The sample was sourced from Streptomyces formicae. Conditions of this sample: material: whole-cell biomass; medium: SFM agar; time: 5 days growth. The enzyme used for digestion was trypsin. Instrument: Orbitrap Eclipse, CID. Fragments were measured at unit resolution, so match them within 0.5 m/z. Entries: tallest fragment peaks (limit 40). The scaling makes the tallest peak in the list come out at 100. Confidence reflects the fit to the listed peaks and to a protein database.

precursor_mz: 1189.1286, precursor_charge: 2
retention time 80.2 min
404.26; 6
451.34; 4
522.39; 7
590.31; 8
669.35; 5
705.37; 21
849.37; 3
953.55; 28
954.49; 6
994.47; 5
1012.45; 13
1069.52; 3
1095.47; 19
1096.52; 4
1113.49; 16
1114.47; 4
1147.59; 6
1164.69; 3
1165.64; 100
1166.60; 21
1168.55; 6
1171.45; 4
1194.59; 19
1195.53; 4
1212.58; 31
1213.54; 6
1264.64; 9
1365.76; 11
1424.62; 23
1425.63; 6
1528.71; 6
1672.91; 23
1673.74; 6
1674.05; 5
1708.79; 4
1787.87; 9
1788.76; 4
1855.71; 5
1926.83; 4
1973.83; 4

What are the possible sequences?
[+304.2071]-VADDGSYTVPDGNLFAK[+304.2071], probability 99%

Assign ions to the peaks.
* 404.26 = b1
* 451.34 = y1
* 522.39 = y2
* 590.31 = b3
* 669.35 = y3
* 705.37 = b4
* 849.37 = b6
* 953.55 = y6
* 954.49 = y6 iso1
* 994.47 = b7-H2O
* 1012.45 = b7
* 1095.47 = b8-H2O
* 1113.49 = b8
* 1114.47 = b8 iso1
* 1147.59 = y8-H2O
* 1165.64 = y8
* 1166.60 = y8 iso1
* 1194.59 = b9-H2O
* 1195.53 = b9-H2O iso1
* 1212.58 = b9
* 1213.54 = b9 iso1
* 1264.64 = y9
* 1365.76 = y10
* 1424.62 = b11
* 1425.63 = b11 iso1
* 1528.71 = y11
* 1672.91 = y13
* 1673.74 = y13 iso1
* 1708.79 = b14
* 1787.87 = y14
* 1788.76 = y14 iso1
* 1926.83 = b16
* 1973.83 = y16

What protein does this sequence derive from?
Cytochrome (KY5_6931, A0A291QJP6), residues 253 to 269.

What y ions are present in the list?
y1, y2, y3, y6, y8, y9, y10, y11, y13, y14 and y16.